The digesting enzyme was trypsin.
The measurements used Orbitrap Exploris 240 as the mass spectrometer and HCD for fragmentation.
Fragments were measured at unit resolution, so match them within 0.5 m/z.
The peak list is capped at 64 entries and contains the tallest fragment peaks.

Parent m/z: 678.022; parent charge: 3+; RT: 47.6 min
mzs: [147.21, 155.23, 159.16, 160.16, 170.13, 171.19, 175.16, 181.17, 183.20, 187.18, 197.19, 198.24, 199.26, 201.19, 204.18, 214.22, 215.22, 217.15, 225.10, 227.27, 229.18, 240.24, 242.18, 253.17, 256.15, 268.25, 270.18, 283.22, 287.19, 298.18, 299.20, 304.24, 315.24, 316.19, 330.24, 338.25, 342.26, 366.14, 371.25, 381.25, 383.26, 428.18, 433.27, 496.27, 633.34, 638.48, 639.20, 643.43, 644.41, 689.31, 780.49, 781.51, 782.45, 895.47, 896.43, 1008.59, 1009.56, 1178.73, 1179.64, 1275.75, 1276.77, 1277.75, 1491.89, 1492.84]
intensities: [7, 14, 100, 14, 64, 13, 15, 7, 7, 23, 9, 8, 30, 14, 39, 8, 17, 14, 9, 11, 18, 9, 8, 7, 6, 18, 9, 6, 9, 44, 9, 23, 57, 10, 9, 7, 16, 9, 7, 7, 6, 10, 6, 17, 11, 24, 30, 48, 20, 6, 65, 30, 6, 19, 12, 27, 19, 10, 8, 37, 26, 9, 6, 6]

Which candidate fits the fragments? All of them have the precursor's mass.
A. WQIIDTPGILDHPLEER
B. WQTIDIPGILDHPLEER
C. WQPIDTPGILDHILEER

A, that is, WQIIDTPGILDHPLEER. Looking at matched b and y ions, we get 15 for A, 13 for B and 8 for C.

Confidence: 0.99
Labelled peaks: W immonium (159.16), y1+ (175.16), y3++ (217.15), a2+ or y2-NH3+ (287.19), b2-NH3+ (298.18), y2+ (304.24), b2+ (315.24), y3+ (433.27), y11++ or b5-H2O+ (638.48), y5+ (643.43), y5+ isotope (644.41), y12++ (689.31), y6+ (780.49), y6+ isotope (781.51), y7+ (895.47), y7+ isotope (896.43), y8+ (1008.59), y8+ isotope (1009.56), y10+ (1178.73), y10+ isotope (1179.64), y11+ (1275.75), y11+ isotope (1276.77), y13+ (1491.89), y13+ isotope (1492.84)